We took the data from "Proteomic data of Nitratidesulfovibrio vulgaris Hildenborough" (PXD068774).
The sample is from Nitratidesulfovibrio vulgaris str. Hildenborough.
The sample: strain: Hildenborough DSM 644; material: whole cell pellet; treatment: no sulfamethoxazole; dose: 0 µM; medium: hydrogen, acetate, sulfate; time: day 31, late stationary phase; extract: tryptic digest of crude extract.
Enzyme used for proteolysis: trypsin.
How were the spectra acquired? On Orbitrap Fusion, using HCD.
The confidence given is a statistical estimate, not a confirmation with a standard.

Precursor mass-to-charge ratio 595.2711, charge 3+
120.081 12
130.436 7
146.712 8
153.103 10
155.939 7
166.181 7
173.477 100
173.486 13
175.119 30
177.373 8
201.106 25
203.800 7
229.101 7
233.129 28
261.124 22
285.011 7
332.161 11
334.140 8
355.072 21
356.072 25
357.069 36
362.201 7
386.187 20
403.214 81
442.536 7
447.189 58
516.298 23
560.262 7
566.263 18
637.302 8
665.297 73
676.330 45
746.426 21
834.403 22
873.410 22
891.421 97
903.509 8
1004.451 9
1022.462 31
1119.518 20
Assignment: PYADFAPMGGTC(cam)IPMR
Estimated probability: 99%
Mods: carbamidomethylation on C12 | Formula: C78H118N20O22S3 | Monoisotopic mass: 1782.7892 Da | Explained intensity: 67% | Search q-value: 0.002 | From protein: Adenylylsulphate reductase, beta subunit (aprB, Q72DT3) | Residues: 66-81 | Neutral mass: 1782.791 Da
Peaks accounted for:
mz,ion
120.08,immonium F
175.12,y1
201.11,int PM-28
229.10,int PM
233.13,a2
261.12,b2
332.16,b3
334.14,int ADF
386.19,y3-17
403.21,y3
447.19,b4
516.30,y4
560.26,y10^2+
637.30,a6
665.30,b6
676.33,y5
834.40,y7
873.41,y8-18
891.42,y8
1004.45,y9-18
1022.46,y9
1119.52,y10